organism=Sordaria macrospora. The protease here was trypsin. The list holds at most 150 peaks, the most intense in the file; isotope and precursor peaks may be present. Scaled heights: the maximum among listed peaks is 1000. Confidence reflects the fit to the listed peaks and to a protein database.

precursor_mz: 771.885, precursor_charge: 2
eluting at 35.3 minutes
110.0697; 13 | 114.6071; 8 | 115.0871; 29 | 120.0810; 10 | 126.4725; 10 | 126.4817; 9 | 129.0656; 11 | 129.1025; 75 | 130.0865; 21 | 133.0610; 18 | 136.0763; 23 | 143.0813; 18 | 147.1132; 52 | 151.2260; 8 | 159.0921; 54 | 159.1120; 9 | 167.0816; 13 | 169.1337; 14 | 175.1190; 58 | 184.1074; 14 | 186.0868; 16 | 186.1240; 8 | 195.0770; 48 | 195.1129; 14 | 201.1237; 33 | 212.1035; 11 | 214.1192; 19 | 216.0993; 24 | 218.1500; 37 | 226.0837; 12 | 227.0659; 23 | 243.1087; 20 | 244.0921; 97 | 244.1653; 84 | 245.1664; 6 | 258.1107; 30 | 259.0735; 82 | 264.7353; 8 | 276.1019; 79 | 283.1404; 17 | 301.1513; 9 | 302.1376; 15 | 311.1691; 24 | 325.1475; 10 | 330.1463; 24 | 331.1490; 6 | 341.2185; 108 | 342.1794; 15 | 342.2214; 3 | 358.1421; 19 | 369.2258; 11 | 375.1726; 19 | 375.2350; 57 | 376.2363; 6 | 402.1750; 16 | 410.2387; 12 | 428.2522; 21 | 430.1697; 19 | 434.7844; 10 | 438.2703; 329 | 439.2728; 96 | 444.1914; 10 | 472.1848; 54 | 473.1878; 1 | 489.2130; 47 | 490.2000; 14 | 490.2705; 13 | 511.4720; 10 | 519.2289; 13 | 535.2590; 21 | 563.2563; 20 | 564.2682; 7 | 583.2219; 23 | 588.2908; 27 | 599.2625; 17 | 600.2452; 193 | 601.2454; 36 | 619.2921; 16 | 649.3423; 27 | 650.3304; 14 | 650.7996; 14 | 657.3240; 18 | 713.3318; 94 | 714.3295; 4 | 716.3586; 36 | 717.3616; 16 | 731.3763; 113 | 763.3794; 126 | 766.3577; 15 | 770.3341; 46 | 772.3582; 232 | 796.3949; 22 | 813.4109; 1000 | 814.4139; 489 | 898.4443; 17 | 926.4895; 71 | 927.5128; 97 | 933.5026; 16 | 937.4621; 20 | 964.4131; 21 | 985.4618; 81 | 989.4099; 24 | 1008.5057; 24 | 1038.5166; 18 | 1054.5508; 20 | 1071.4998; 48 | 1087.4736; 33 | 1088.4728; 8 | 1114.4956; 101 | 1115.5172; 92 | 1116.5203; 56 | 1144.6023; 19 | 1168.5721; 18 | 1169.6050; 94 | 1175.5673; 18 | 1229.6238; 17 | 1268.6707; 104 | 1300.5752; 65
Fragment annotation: y1 +R = 175.1190; y3 +LS = 375.2350; y6 +PED = 716.3586; y7 +P = 813.4109; y8 +I = 926.4895; y9 +Q = 1054.5508; b2 +QM[Oxidation] = 276.1019; b3 +V = 375.1726; b4 +N = 489.2130; b2-CH4SO = 212.1035; b2-NH3 = 259.0735; b3-CH4SO = 311.1691; b3-NH3 = 358.1421; b4-NH3 = 472.1848; b5-H2O = 599.2625; b5-NH3 = 600.2452; b6-NH3 = 713.3318; internal VN-CO = 186.1240; internal PP = 195.1129; internal LS = 201.1237; internal VN = 214.1192; internal NQ = 243.1087; internal VNQ = 342.1794; y3 13C = 376.2363; b4-NH3 13C = 473.1878; b5-NH3 13C = 601.2454; b6-NH3 13C = 714.3295; y6 13C = 717.3616; y7 13C = 814.4139
Sequence: QM[Oxidation]VNQIPPEDLSR
Confidence in the match: high
Mods: oxidation on M2; Chemical formula: C64H107N19O23S; Backbone bonds with an ion: 8 of 12; Protein match: Serine aminopeptidase S33 domain-containing protein (SMACR_06635, A0A8S8ZP31); Protein positions: 172-184; Stretches of unproven order: Q1-M2, P8-D10, L11-S12